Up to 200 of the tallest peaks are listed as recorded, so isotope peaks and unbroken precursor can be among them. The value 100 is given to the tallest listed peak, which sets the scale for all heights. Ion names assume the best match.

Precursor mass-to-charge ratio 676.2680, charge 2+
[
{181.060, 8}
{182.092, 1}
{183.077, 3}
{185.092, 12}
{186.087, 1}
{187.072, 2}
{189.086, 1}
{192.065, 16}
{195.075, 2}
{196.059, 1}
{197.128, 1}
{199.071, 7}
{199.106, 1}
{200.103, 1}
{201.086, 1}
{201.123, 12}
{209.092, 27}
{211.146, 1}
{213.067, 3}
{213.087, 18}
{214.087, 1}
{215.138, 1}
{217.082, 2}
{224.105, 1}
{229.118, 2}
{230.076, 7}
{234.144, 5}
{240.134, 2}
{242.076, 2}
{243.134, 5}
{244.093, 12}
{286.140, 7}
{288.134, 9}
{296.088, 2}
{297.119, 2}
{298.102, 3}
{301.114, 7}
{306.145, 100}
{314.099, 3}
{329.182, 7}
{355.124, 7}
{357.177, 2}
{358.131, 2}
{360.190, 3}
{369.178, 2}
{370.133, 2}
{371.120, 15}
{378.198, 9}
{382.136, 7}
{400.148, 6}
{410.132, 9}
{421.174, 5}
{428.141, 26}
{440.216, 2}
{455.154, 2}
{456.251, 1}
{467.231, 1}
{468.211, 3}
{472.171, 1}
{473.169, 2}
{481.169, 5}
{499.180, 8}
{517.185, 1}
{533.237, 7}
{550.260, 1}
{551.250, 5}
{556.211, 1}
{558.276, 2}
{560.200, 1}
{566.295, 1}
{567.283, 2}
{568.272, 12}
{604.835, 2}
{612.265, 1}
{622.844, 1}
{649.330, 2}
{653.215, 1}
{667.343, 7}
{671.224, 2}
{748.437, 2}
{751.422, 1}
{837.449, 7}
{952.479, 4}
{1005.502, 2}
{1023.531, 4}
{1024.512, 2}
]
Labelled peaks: 306.145: y2, 209.092: y1, 428.141: b5-H2O, 213.087: internal DP, 371.120: b4-H2O, 201.123: internal DL-CO, 185.092: internal DP-CO, 244.093: internal AGD, 288.134: y2-H2O, 499.180: b6-H2O, 286.140: internal GDL, 301.114: internal DGGA, 199.071: b2-H2O, 230.076: internal DGG, 421.174: y3, 243.134: internal LE, 314.099: b3-H2O, 671.224: b8-H2O, 217.082: b2, 229.118: internal DL, 357.177: internal AGDL, 189.086: a2, 215.138: internal LE-CO, 517.185: b6, 214.087: internal DP+i, 186.087: internal GGA
Likeliest peptide: ESDGGAGDLEDPW[Trp->Kynurenin]
Chance of being right: 40%
Measured neutral mass: 1350.521 Da

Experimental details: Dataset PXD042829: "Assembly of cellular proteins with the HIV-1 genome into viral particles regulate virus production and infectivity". Species of origin: Homo sapiens. Sample conditions: strain: SupT1; material: Flag immunoprecipitate from cell lysate. The digest was prepared with trypsin. Instrument for these spectra: Q Exactive. These are deconvoluted peaks, so an ion of higher charge, the precursor included, can appear at its 1+ m/z.